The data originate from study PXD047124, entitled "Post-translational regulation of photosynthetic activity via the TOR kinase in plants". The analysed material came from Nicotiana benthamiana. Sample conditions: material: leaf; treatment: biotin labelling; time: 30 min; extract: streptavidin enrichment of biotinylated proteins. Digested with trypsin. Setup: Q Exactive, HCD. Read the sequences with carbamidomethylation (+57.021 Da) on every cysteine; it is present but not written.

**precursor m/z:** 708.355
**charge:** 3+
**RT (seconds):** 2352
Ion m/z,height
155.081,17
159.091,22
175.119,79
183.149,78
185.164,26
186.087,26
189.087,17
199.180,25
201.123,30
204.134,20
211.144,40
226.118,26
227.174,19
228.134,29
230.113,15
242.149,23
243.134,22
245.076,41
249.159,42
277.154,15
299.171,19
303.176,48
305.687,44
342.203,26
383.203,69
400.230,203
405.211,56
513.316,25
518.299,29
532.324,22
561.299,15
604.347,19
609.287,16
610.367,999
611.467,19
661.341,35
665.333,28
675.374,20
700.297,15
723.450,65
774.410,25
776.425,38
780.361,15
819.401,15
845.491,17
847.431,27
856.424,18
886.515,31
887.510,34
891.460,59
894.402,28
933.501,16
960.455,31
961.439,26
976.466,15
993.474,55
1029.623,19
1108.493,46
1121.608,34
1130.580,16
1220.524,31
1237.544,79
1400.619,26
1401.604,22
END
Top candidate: IYQLM[Oxidation]DNVDEYIPIPQR (prob. 99%)
Modifications: oxidation on M5 | Chemical formula: C95H147N23O30S | Bond coverage: 15 of 16 | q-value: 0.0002 | Order not shown by the fragments: I1-Y2
Assigned peaks: 610.367 y5+, 400.230 y3+, 1237.544 b10+, 175.119 y1+, 183.149 internal-IP-CO, 383.203 y3-NH3+, 723.450 y6+, 405.211 b3+, 993.474 b8+, 303.176 y2+, 1108.493 b9+, 305.687 y5++, 249.159 a2+, 245.076 internal-DE, 211.144 internal-IP, 1220.524 b10-NH3+, 886.515 y7+, 518.299 b4+, 665.333 b5+, 894.402 b7+, 226.118 internal-PQ, 1400.619 b11+, 513.316 y4+, 242.149 internal-QL, 1130.580 y9+, 277.154 b2+, 780.361 b6+